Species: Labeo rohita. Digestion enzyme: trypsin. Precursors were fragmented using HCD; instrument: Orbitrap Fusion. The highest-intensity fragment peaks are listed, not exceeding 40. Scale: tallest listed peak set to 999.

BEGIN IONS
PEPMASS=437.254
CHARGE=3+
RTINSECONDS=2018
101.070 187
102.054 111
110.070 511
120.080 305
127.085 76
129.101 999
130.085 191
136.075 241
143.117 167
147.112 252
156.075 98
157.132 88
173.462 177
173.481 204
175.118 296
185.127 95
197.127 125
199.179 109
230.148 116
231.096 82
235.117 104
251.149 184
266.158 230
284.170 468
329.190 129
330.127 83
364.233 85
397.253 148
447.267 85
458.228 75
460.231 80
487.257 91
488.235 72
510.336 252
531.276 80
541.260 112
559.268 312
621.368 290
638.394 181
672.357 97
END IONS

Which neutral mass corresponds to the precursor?
First m/z − 1.00728, then × 3: 1308.740 Da.

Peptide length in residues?
Length: 11 residues.

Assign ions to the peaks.
147.112 y1+ +K | 284.170 y2+ +H | 397.253 y3+ +I | 510.336 y4+ +L | 638.394 y5+ +Q | 230.148 b2+ +TK | 488.235 b4+ +EE | 559.268 b5+ +A | 672.357 b6+ +L | 129.101 y1-H2O+ | 130.085 y1-NH3+ | 266.158 y2-H2O+ | 621.368 y5-NH3+ | 541.260 b5-H2O+ | 531.276 a5+ | 330.127 int EEA | 364.233 int LIH | 101.070 immonium Q | 102.054 immonium E | 110.070 immonium H

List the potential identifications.
TKEEALQLIHK
Estimated probability: 0.99

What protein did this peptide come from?
Peptidyl-prolyl cis-trans isomerase (ROHU_016070, A0A498NLG8), residues 117 to 127.